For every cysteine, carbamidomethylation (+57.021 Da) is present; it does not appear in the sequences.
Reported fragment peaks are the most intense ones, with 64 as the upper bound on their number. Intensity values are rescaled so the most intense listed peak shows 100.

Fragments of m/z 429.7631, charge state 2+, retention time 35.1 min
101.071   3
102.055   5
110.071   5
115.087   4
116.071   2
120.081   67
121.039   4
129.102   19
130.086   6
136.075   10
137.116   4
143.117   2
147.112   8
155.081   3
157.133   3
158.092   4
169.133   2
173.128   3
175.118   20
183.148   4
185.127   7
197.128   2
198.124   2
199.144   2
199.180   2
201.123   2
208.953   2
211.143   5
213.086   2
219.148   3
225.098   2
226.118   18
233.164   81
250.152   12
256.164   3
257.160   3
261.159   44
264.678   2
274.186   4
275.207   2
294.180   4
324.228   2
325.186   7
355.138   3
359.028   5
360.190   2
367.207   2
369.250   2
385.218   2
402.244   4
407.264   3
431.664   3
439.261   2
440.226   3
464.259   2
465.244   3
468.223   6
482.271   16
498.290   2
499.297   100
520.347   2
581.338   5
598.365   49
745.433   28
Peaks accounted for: y(1) +R = 175.118, y(2) +V = 274.186, y(3) +Q = 402.244, y(4) +P = 499.297, y(4)^2 = 250.152, y(5) +V = 598.365, y(6) +F = 745.433, b(2) +IF = 261.159, y(1)-17 = 158.092, y(2)-17 = 257.160, y(3)-17 = 385.218, y(4)-17 = 482.271, y(5)-17 = 581.338, a(2) = 233.164, internal VP-28 = 169.133, internal VP = 197.128, internal PQ-28 = 198.124, internal PQ = 226.118, internal VPQ = 325.186, immonium Q = 101.071, immonium F = 120.081
Rank 1: IFVPQVR
Confidence: 99%
Competing matches: n/a
Chemical formula: C41H67N11O9
Error: -0.8 ppm
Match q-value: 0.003
Protein: Jerky protein homolog-like (JRKL, Q9Y4A0)
Residues: 269-275
Taxon: Homo sapiens
Neutral mass: 857.512 Da
Order not shown by the fragments: none

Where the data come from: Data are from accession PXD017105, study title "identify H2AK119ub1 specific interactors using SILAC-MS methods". The material is from Homo sapiens. Conditions of this sample: strain: HEK293T; material: nuclear extract pull-down; extract: mononucleosome pull-down, in-gel digest; bait: H2AK119ub1 mononucleosome and unmodified H2A mononucleosome mixed. enzyme=trypsin. Spectra were recorded on Q Exactive using HCD fragmentation.